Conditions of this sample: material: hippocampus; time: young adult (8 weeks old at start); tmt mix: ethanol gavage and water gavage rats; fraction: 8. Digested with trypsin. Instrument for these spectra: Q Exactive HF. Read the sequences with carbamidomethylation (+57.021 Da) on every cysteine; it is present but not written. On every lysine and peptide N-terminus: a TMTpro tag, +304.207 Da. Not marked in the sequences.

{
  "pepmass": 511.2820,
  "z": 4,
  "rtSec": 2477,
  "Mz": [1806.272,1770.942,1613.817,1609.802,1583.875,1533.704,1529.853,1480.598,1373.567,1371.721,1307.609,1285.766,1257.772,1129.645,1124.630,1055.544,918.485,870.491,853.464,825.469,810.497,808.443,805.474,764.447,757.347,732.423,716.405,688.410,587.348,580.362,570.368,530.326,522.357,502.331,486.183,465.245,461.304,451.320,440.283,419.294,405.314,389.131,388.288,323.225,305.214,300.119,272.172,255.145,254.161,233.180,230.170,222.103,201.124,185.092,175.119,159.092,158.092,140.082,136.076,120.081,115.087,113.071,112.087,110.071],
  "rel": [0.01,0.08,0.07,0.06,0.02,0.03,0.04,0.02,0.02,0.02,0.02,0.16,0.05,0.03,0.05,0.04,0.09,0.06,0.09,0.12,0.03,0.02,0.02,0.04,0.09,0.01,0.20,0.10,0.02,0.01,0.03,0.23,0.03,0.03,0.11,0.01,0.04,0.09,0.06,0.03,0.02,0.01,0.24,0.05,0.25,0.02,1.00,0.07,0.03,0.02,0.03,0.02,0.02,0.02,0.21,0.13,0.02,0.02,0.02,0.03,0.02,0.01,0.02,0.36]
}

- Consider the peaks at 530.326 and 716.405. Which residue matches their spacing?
  They sit 186.079 apart, and that matches tryptophan (W) (residue mass 186.079).

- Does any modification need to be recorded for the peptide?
  None to report.

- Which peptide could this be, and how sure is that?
  PQWHKPSDADPR
Estimated confidence: almost certain

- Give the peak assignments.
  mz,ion
110.071,Imm-H
112.087,Imm-R-NH3
158.092,y1-NH3
159.092,Imm-W
175.119,y1
185.092,int. PS
254.161,y2-H2O
255.145,y2-NH3
272.172,y2
300.119,int. PSD
305.214,intact tag
389.131,int. SDAD
486.183,int. PSDAD
502.331,a2
530.326,b2
570.368,int. HK
688.410,a3
716.405,b3
732.423,int. KPSD
757.347,y7
825.469,a4
853.464,b4
1257.772,a5
1285.766,b5
1770.942,b10

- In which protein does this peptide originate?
  Rap guanine nucleotide exchange factor 2 (Rapgef2, F1M386), residues 1462 to 1473.

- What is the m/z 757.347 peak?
  m/z 757.347 is y7: the last 7 residues (PSDADPR), charge 1+.

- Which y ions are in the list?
  y1, y2 and y7.

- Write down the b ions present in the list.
  b2, b3, b4, b5 and b10.